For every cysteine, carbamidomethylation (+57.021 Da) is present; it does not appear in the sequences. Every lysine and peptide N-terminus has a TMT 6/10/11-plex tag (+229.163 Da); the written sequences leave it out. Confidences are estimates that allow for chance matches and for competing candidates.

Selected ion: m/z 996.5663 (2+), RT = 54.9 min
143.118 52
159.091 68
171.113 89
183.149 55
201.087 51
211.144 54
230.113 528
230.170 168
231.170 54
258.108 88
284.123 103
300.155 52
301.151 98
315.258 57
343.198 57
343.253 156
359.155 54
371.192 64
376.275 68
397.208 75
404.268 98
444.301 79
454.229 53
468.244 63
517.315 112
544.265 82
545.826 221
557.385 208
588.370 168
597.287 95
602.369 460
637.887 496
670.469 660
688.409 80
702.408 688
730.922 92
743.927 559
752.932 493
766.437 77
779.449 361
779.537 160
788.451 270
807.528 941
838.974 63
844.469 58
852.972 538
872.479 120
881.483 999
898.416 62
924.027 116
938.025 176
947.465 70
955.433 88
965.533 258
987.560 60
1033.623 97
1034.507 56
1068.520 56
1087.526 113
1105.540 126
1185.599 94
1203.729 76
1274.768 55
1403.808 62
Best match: ITLLHPEGLAETAEGLV (confident)
Modified residues: only the fixed ones | Formula: C87[13C]4H151N20[15N]O28 | Calculated mass: 1991.1142 Da | Precursor mass error: +1.9 ppm | Matched intensity: 77% | Protein match: Crp/Fnr family transcriptional regulator (DQK91_03905, A0A6P1ZN33) | Residues: 229-245 | Observed mass: 1991.118 Da | Residues whose order the peaks leave open: P6-E7
Fragment matches:
143.118 52 int(GL-28)
159.091 68 ?
171.113 89 int(GL)
183.149 55 ?
201.087 51 int(AE)
211.144 54 ?
230.113 528 ?
230.170 168 cleaved tag
231.170 54 y(2)
258.108 88 int(AEG)
284.123 103 int(PEG)
300.155 52 int(EGL)
301.151 98 ?
315.258 57 a(1)
343.198 57 ?
343.253 156 b(1)
359.155 54 int(TAEG)
371.192 64 int(EGLA)
376.275 68 ?
397.208 75 int(PEGL)
404.268 98 ?
444.301 79 b(2)
454.229 53 ?
468.244 63 int(PEGLA)
517.315 112 ?
544.265 82 ?
545.826 221 b(8)^2
557.385 208 b(3)
588.370 168 ?
597.287 95 int(PEGLAE)
602.369 460 b(9)^2
637.887 496 b(10)^2
670.469 660 b(4)
688.409 80 ?
702.408 688 b(11)^2
730.922 92 ?
743.927 559 b(12)-18^2
752.932 493 b(12)^2
766.437 77 ?
779.449 361 b(13)-18^2
779.537 160 a(5)
788.451 270 b(13)^2
807.528 941 b(5)
838.974 63 ?
844.469 58 ?
852.972 538 b(14)^2
872.479 120 b(15)-18^2
881.483 999 b(15)^2
898.416 62 ?
924.027 116 ?
938.025 176 b(16)^2
947.465 70 ?
955.433 88 ?
965.533 258 ?
987.560 60 precursor-18^2
1033.623 97 b(7)
1034.507 56 ?
1068.520 56 ?
1087.526 113 ?
1105.540 126 ?
1185.599 94 y(12)
1203.729 76 b(9)
1274.768 55 b(10)
1403.808 62 b(11)

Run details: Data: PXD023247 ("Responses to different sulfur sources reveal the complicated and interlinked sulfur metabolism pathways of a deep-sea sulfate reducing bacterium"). The biological material was derived from Oceanidesulfovibrio marinus. Conditions of this sample: run type: fraction series; strain: CS1; material: cells. Protease: trypsin. These are HCD spectra acquired on Q Exactive Plus.